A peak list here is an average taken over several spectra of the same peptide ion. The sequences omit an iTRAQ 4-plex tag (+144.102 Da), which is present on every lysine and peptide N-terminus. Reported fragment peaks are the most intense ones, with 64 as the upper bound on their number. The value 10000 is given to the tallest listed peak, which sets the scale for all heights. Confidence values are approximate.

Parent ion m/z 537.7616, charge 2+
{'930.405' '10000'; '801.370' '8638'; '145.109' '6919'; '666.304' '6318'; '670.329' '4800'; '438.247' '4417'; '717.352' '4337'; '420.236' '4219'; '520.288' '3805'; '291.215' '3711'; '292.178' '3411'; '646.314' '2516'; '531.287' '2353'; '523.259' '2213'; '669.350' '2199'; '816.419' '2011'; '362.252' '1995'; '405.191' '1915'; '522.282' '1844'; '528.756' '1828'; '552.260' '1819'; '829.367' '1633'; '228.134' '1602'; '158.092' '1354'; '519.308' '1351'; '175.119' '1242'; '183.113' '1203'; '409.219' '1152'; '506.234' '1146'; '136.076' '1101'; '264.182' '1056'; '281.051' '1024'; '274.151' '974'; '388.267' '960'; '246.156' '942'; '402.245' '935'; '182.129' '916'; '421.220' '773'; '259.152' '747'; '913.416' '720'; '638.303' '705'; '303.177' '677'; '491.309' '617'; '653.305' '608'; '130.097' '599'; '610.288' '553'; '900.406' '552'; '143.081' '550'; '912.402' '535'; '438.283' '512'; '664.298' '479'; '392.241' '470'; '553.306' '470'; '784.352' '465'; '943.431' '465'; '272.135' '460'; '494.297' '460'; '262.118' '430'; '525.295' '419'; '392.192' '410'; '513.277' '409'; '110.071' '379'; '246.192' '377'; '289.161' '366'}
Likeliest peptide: EMFNYAR
Posterior probability: 99%
Modified residues: only the fixed ones
Chemical formula: C45[13C]3H71N12[15N]O13S
Calculated mass: 1073.5086 Da
Order taken from the database: none
Fragment matches:
{'930.405' '10000' (n/a); '801.370' '8638' (y6); '145.109' '6919' (intact tag); '666.304' '6318' (b4); '670.329' '4800' (y5); '438.247' '4417' (n/a); '717.352' '4337' (n/a); '420.236' '4219' (n/a); '520.288' '3805' (n/a); '291.215' '3711' (n/a); '292.178' '3411' (n/a); '646.314' '2516' (n/a); '531.287' '2353' (n/a); '523.259' '2213' (y4); '669.350' '2199' (n/a); '816.419' '2011' (n/a); '362.252' '1995' (n/a); '405.191' '1915' (b2); '522.282' '1844' (n/a); '528.756' '1828' (precursor-H2O(2+)); '552.260' '1819' (b3); '829.367' '1633' (b5); '228.134' '1602' (n/a); '158.092' '1354' (y1-NH3); '519.308' '1351' (n/a); '175.119' '1242' (y1); '183.113' '1203' (n/a); '409.219' '1152' (y3); '506.234' '1146' (y4-NH3); '136.076' '1101' (Imm-Y); '264.182' '1056' (n/a); '281.051' '1024' (n/a); '274.151' '974' (b1); '388.267' '960' (n/a); '246.156' '942' (y2); '402.245' '935' (n/a); '182.129' '916' (n/a); '421.220' '773' (n/a); '259.152' '747' (n/a); '913.416' '720' (n/a); '638.303' '705' (a4); '303.177' '677' (n/a); '491.309' '617' (n/a); '653.305' '608' (y5-NH3); '130.097' '599' (n/a); '610.288' '553' (n/a); '900.406' '552' (b6); '143.081' '550' (n/a); '912.402' '535' (n/a); '438.283' '512' (n/a); '664.298' '479' (n/a); '392.241' '470' (n/a); '553.306' '470' (n/a); '784.352' '465' (y6-NH3); '943.431' '465' (n/a); '272.135' '460' (n/a); '494.297' '460' (n/a); '262.118' '430' (n/a); '525.295' '419' (n/a); '392.192' '410' (y3-NH3); '513.277' '409' (n/a); '110.071' '379' (n/a); '246.192' '377' (n/a); '289.161' '366' (n/a)}

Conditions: The sample was sourced from Plasmodium falciparum. Fragmentation used: HCD.